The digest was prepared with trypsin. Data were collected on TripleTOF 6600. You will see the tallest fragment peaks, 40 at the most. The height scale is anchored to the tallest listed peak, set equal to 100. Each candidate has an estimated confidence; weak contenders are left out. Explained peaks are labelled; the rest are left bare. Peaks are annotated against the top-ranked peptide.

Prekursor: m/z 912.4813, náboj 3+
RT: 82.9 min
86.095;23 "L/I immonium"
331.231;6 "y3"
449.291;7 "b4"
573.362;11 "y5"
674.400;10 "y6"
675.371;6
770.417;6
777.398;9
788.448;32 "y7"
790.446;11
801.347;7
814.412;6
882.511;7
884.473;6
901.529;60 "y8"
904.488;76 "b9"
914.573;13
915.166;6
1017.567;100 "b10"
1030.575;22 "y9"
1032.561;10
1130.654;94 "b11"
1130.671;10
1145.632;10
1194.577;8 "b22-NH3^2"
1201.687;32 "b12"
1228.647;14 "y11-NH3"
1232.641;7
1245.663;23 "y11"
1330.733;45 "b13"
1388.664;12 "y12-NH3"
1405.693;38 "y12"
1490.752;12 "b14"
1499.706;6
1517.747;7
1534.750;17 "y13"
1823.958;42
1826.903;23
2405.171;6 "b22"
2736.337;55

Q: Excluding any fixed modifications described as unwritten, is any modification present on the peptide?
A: Yes. The peptide carries the following: carbamidomethylation on C14.

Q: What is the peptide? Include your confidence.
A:
- VIVHPATGEILAEC(+57.02)NTELNTEILAK (confidence 0.99)

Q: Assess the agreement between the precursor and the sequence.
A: The computed m/z is 912.4810; the error is therefore +0.3 ppm.

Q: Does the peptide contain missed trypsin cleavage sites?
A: Missed cleavages: none.

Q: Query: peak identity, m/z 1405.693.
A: m/z 1405.693, ion y12, the last 12 residues (CNTELNTEILAK), charge 1+.

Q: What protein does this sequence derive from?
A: DNA-directed RNA polymerase subunit beta (rpoB, C3K2Y3), residues 305 to 329.